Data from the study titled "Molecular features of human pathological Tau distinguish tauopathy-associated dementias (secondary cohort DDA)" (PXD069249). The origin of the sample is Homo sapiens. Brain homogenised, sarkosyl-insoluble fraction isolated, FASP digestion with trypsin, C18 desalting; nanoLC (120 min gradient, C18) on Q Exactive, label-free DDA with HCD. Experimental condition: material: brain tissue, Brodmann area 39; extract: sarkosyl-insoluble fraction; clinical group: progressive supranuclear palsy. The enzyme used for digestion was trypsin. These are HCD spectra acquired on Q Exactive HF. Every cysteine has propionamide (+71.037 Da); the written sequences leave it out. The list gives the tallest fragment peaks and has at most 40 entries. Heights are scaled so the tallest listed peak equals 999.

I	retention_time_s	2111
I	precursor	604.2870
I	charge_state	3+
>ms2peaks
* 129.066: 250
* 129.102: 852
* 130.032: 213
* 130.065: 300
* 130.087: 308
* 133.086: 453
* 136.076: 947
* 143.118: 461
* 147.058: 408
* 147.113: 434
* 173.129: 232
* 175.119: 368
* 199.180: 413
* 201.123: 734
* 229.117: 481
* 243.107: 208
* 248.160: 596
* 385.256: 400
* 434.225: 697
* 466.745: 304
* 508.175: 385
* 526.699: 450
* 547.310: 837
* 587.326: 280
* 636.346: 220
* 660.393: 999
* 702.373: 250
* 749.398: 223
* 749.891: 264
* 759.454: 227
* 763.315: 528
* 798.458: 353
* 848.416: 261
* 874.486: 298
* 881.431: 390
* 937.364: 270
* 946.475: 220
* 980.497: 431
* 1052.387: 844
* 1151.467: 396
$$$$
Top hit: N[Deamidated]GCRPYCDVLIGETK
Assignment confidence: very high
PTMs: deamidation on N1 | Theoretical neutral mass: 1809.8390 Da | Intensity explained: 52% | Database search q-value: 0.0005 | Protein's organism: Homo sapiens | Measured neutral mass: 1809.839 Da | Order taken from the database: G2-Y6, G12-E13
Annotation: [(660.393, "y6"), (136.076, "imm. Y"), (129.102, "y1-H2O"), (1052.387, "b8"), (547.310, "y5"), (434.225, "y4"), (248.160, "y2"), (763.315, "b6"), (526.699, "b8++"), (147.113, "y1"), (1151.467, "b9"), (130.087, "y1-NH3"), (874.486, "y8"), (937.364, "b7"), (848.416, "y14++"), (759.454, "y7")]